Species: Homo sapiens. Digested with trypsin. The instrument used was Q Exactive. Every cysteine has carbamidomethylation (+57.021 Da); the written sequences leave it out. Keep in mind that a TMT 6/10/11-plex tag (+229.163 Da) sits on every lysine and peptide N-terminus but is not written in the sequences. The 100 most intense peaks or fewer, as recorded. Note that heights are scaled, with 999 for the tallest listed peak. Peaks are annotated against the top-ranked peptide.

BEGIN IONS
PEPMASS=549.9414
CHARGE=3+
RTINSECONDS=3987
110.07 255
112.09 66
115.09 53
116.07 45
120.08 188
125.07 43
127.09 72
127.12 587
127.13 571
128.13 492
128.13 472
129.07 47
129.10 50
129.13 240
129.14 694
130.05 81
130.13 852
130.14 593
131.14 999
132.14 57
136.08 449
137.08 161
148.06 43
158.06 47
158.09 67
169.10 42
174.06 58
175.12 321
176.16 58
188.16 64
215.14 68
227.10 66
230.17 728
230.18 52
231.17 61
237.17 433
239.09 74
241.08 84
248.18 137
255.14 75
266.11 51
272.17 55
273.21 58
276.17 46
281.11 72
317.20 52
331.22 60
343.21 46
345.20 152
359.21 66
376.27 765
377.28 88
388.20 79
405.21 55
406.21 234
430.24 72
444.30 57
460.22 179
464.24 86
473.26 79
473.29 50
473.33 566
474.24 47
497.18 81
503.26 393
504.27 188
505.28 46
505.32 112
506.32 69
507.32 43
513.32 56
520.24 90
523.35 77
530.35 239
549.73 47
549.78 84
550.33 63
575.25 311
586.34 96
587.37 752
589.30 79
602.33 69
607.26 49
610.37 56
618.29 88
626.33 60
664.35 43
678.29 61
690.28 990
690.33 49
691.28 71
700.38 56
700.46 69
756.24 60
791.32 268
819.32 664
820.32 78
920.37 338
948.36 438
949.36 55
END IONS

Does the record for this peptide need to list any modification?
None.

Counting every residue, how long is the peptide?
11 amino acid residues.

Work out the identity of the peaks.
376.27 [y1+ +K], 473.33 [y2+ +P], 237.17 [y2++], 530.35 [y3+ +G], 587.37 [y4+ +G], 700.46 [y5+ +I], 345.20 [b1+ +D], 460.22 [b2+ +D], 575.25 [b3+ +D], 690.28 [b4+ +D], 819.32 [b5+ +E], 948.36 [b6+ +E], 513.32 [y3-NH3+], 317.20 [a1+], 791.32 [a5+], 920.37 [a6+], 230.17 [intact tag], 127.12 [reporter], 127.13 [reporter], 128.13 [reporter], 128.13 [reporter], 129.13 [reporter], 129.14 [reporter], 130.13 [reporter], 130.14 [reporter], 131.14 [reporter], 132.14 [reporter M+1], 231.17 [intact tag M+1], 377.28 [y1+ M+1], 691.28 [b4+ M+1], 820.32 [b5+ M+1], 949.36 [b6+ M+1]

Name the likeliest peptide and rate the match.
DDDDEEIGGPK (confidence 99%)

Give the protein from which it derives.
N-alpha-acetyltransferase 15, NatA auxiliary subunit (NAA15, Q9BXJ9), residues 629 to 639.

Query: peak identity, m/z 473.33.
It is y2+ at m/z 473.33: the last 2 residues (PK), charge 1+.

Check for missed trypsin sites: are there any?
No site was missed.

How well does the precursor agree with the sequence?
The calculated m/z is 549.9420, so the error is -1.1 ppm.